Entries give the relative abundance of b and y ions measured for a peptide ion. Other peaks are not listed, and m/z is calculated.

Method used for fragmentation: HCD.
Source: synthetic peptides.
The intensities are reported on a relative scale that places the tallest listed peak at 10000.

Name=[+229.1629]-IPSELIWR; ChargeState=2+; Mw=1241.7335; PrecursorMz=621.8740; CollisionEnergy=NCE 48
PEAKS
Mz 343.254 Int 10000 <b1>
Mz 175.119 Int 9702 <y1>
Mz 656.382 Int 5400 <b4>
Mz 900.494 Int 2800 <y7>
Mz 361.198 Int 2700 <y2>
Mz 587.366 Int 2200 <y4>
Mz 769.466 Int 1400 <b5>
Mz 527.339 Int 1000 <b3>
Mz 474.282 Int 900 <y3>
Mz 803.441 Int 800 <y6>
Mz 716.409 Int 400 <y5>
Mz 440.307 Int 200 <b2>

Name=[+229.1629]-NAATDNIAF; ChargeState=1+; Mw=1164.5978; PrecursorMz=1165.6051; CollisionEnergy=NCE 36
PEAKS
Mz 702.362 Int 10000 <b5>
Mz 816.405 Int 7598 <b6>
Mz 415.250 Int 6602 <b2>
Mz 344.213 Int 5898 <b1>
Mz 486.287 Int 5200 <b3>
Mz 587.335 Int 1801 <b4>
Mz 929.489 Int 1000 <b7>
Mz 1000.526 Int 300 <b8>

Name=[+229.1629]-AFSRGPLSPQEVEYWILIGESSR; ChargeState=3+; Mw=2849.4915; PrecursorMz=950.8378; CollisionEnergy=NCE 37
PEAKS
Mz 814.436 Int 10000 <b13++>
Mz 700.380 Int 8262 <b11++>
Mz 895.967 Int 6304 <b14++>
Mz 761.415 Int 5220 <y7>
Mz 535.247 Int 3914 <y5>
Mz 749.914 Int 3914 <b12++>
Mz 874.499 Int 3914 <y8>
Mz 648.331 Int 3044 <y6>
Mz 1060.579 Int 3044 <y9>
Mz 1045.549 Int 2610 <b16++>
Mz 635.859 Int 2391 <b10++>
Mz 989.007 Int 2391 <b15++>
Mz 349.183 Int 2174 <y3>
Mz 1223.642 Int 2174 <y10>
Mz 175.119 Int 1957 <y1>
Mz 523.303 Int 1740 <b8++>
Mz 1352.684 Int 1740 <y11>
Mz 301.207 Int 1305 <b1>
Mz 346.208 Int 870 <b4++>
Mz 1451.753 Int 870 <y12>
Mz 262.151 Int 652 <y2>
Mz 479.787 Int 652 <b7++>
Mz 958.567 Int 652 <b7>
Mz 1102.091 Int 652 <b17++>
Mz 448.276 Int 435 <b2>
Mz 478.226 Int 435 <y4>
Mz 691.409 Int 435 <b4>
Mz 1275.653 Int 435 <y22++>
Mz 1338.697 Int 435 <b22++>
Mz 1580.796 Int 435 <y13>
Mz 1627.864 Int 435 <b13>
Mz 1708.854 Int 435 <y14>

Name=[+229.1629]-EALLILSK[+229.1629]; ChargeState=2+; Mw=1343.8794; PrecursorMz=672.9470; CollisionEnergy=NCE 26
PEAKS
Mz 576.392 Int 10000 <y3>
Mz 656.418 Int 9600 <b4>
Mz 769.502 Int 9302 <b5>
Mz 463.308 Int 8701 <y2>
Mz 689.476 Int 8101 <y4>
Mz 376.276 Int 7700 <y1>
Mz 543.334 Int 7002 <b3>
Mz 882.586 Int 6201 <b6>
Mz 802.560 Int 6099 <y5>
Mz 359.213 Int 3401 <b1>
Mz 430.250 Int 3401 <b2>
Mz 986.681 Int 3401 <y7>
Mz 969.618 Int 2600 <b7>
Mz 915.644 Int 2500 <y6>

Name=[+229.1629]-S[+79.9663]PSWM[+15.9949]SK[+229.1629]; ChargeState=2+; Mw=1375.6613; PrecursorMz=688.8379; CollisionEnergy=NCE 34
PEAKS
Mz 397.169 Int 10000 <b1>
Mz 463.308 Int 2000 <y2>
Mz 980.507 Int 1899 <y6>
Mz 376.276 Int 1600 <y1>
Mz 610.343 Int 700 <y3>
Mz 490.757 Int 300 <y6++>
Mz 796.422 Int 300 <y4>
Mz 883.455 Int 200 <y5>
Mz 581.253 Int 100 <b3>

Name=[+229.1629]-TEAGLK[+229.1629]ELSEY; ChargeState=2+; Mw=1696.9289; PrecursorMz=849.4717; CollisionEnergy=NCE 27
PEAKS
Mz 758.935 Int 10000 <b10++>
Mz 650.897 Int 3999 <b8++>
Mz 694.414 Int 2800 <b9++>
Mz 594.355 Int 2300 <b7++>
Mz 460.260 Int 1300 <b2>
Mz 1238.683 Int 1100 <y9>
Mz 1367.726 Int 1000 <y10>
Mz 1167.646 Int 900 <y8>
Mz 529.834 Int 800 <b6++>
Mz 531.298 Int 800 <b3>
Mz 997.540 Int 600 <y6>
Mz 331.218 Int 500 <b1>
Mz 701.403 Int 500 <b5>
Mz 588.319 Int 200 <b4>
Mz 182.081 Int 100 <y1>

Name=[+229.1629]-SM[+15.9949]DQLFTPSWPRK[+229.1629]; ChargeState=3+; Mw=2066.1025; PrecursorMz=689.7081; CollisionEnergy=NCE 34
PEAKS
Mz 744.930 Int 10000 <y10++>
Mz 500.301 Int 6602 <y6++>
Mz 999.594 Int 4099 <y6>
Mz 376.276 Int 3501 <y1>
Mz 579.265 Int 3101 <b3>
Mz 680.901 Int 2800 <y9++>
Mz 820.407 Int 2600 <b5>
Mz 707.323 Int 2500 <b4>
Mz 550.824 Int 2200 <y7++>
Mz 624.359 Int 2200 <y8++>
Mz 317.202 Int 2100 <b1>
Mz 802.443 Int 2000 <y11++>
Mz 629.430 Int 1600 <y3>
Mz 315.218 Int 1500 <y3++>
Mz 1100.641 Int 1300 <y7>
Mz 967.476 Int 1100 <b6>
Mz 408.258 Int 1000 <y4++>
Mz 875.961 Int 900 <y12++>
Mz 1068.523 Int 900 <b7>
Mz 1247.710 Int 800 <y8>
Mz 846.424 Int 500 <b12++>

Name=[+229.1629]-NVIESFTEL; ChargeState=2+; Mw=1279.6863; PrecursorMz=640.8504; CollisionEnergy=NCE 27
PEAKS
Mz 685.408 Int 10000 <b4>
Mz 1020.556 Int 8130 <b7>
Mz 772.440 Int 8022 <b5>
Mz 919.509 Int 7803 <b6>
Mz 556.366 Int 4175 <b3>
Mz 362.192 Int 2527 <y3>
Mz 1149.599 Int 2197 <b8>
Mz 261.145 Int 1978 <y2>
Mz 443.282 Int 1428 <b2>
Mz 132.102 Int 1318 <y1>

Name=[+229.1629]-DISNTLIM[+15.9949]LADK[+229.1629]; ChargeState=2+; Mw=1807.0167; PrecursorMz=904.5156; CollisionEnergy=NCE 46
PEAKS
Mz 345.197 Int 10000 <b1>
Mz 376.276 Int 5400 <y1>
Mz 760.404 Int 3301 <b5>
Mz 659.356 Int 3101 <b4>
Mz 458.281 Int 2600 <b2>
Mz 545.313 Int 2100 <b3>
Mz 732.421 Int 2100 <y11++>
Mz 873.488 Int 1600 <b6>
Mz 562.340 Int 1300 <y3>
Mz 491.303 Int 1100 <y2>
Mz 675.424 Int 700 <y4>
Mz 986.572 Int 500 <b7>
Mz 632.363 Int 300 <y9++>

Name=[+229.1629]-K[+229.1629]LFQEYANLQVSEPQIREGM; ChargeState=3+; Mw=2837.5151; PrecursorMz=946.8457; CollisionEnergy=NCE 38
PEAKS
Mz 552.845 Int 10000 <b5++>
Mz 726.916 Int 8198 <b8++>
Mz 634.376 Int 6802 <b6++>
Mz 830.419 Int 6602 <y7>
Mz 669.895 Int 5601 <b7++>
Mz 1046.494 Int 3601 <y9>
Mz 488.323 Int 2700 <b4++>
Mz 1145.562 Int 2500 <y10>
Mz 783.458 Int 2200 <b9++>
Mz 424.294 Int 1700 <b3++>
Mz 587.428 Int 1600 <b1>
Mz 1273.620 Int 1600 <y11>
Mz 1104.682 Int 1200 <b5>
Mz 350.760 Int 1000 <b2++>
Mz 492.223 Int 900 <y4>
Mz 700.512 Int 900 <b2>
Mz 847.488 Int 900 <b10++>
Mz 975.639 Int 800 <b4>
Mz 605.308 Int 700 <y5>
Mz 294.218 Int 600 <b1++>
Mz 959.461 Int 600 <y8>
Mz 1267.745 Int 600 <b6>
Mz 1386.705 Int 500 <y12>
Mz 1452.825 Int 500 <b8>
Mz 1500.748 Int 500 <y13>
Mz 1338.782 Int 400 <b7>
Mz 415.713 Int 300 <y7++>
Mz 733.366 Int 300 <y6>
Mz 1571.785 Int 300 <y14>
Mz 1734.848 Int 200 <y15>
Mz 150.058 Int 100 <y1>
Mz 573.285 Int 100 <y10++>